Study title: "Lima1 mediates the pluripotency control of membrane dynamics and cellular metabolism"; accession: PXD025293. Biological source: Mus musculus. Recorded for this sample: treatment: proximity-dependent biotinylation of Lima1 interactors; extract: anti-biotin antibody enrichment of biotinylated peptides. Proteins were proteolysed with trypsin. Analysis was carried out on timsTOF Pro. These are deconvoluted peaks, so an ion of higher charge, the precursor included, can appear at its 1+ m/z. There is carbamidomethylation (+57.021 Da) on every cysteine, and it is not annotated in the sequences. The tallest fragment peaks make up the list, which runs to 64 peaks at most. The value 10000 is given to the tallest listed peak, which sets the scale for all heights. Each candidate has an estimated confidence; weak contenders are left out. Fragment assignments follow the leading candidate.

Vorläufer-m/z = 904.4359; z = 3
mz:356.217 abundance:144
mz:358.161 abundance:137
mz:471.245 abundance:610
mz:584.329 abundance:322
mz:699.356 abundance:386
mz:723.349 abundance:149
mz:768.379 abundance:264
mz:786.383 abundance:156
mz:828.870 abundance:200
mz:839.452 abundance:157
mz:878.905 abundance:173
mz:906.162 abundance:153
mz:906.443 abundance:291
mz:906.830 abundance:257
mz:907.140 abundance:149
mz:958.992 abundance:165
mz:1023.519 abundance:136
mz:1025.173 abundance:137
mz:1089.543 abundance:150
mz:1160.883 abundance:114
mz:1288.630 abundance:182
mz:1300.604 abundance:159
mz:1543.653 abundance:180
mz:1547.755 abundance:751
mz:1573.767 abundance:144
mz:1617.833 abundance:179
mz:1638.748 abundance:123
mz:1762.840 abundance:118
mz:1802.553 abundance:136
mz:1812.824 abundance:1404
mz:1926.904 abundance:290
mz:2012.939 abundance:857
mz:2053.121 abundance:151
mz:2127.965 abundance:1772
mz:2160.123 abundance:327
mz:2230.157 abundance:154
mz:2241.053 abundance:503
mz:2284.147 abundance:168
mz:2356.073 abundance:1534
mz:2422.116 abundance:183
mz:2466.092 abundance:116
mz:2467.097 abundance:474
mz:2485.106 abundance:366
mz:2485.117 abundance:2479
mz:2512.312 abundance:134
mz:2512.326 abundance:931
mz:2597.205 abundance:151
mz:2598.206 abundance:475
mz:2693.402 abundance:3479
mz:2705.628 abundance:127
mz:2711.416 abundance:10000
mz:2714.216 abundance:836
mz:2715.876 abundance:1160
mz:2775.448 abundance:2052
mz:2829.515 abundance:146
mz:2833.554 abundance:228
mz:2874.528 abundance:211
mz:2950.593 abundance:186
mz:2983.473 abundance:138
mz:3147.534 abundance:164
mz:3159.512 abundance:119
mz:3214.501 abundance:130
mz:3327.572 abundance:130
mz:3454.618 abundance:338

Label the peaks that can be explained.
2485.12  y21
2127.97  y18
2356.07  y20
1812.82  y15
2012.94  y17
471.25  b4
2241.05  y19
2598.21  y22
2467.10  y21-H2O
699.36  b6
584.33  b5
768.38  b7-H2O
828.87  y13++
1543.65  y12
786.38  b7
723.35  y6
356.22  b3
358.16  int. LED

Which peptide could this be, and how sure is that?
ILEDLDSLGVLVCYM(+15.99)HNHNHSTK
Probability correct: 99%

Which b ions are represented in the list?
b3, b4, b5, b6 and b7.

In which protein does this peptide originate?
Acyl-coenzyme A thioesterase 9, mitochondrial (Acot9, Q9R0X4), residues 115 to 137.

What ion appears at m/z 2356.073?
The signal at m/z 2356.073 corresponds to y20, namely the last 20 residues (DLDSLGVLVCYMHNHNHSTK), charge 1+.